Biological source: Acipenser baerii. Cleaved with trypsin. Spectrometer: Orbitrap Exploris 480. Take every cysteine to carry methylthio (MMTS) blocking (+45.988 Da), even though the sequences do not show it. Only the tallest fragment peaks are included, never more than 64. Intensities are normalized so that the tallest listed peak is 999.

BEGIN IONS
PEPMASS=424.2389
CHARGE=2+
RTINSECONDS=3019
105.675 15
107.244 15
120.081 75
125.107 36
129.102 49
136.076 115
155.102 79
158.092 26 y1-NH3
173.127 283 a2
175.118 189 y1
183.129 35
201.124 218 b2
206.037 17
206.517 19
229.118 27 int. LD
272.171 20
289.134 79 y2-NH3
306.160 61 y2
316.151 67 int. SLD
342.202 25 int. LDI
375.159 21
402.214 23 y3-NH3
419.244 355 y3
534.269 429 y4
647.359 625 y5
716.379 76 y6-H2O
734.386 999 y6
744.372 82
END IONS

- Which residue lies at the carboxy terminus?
  R, arginine.

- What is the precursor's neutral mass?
  Taking the proton mass 1.00728 off the m/z and then multiplying by 2 gives 846.463 Da.

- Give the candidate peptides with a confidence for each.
  * LSLDIMR: 99%